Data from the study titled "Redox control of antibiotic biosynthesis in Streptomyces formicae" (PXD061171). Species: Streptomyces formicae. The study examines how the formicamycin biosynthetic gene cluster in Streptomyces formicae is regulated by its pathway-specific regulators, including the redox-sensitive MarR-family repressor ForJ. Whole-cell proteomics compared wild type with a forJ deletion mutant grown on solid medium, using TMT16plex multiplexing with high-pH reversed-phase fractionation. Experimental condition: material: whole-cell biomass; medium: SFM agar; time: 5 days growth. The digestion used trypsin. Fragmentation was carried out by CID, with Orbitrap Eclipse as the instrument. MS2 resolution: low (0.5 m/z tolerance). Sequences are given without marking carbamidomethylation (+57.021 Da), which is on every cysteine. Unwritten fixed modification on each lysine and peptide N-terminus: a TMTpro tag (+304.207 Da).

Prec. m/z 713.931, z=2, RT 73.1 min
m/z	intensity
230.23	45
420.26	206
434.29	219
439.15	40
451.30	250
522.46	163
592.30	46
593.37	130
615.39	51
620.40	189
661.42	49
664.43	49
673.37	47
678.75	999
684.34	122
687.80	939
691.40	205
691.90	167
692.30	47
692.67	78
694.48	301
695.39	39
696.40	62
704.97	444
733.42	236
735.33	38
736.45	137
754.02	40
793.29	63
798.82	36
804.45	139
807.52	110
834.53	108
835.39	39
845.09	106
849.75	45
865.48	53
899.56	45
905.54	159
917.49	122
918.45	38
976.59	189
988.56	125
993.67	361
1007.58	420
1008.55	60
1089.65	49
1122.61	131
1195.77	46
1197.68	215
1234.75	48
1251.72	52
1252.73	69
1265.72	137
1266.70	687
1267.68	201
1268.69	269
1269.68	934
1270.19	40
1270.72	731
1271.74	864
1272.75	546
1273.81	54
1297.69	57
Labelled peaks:
451.30 → y1
522.46 → y2
593.37 → y3
694.48 → y4
807.52 → y5
993.67 → y6
434.29 → b1
620.40 → b2
733.42 → b3
834.53 → b4
905.54 → b5
976.59 → b6
592.30 → a2
704.97 → precursor-H2O++
695.39 → y4 isotope
835.39 → b4 isotope
Proposed peptide: EWLTAAK
Est. probability: 99%
Close rivals: none
Calculated mass: 1425.8477 Da; Intensity explained: 24%; Cleavages seen: 6 of 6; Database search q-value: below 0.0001; Stretches of unproven order: none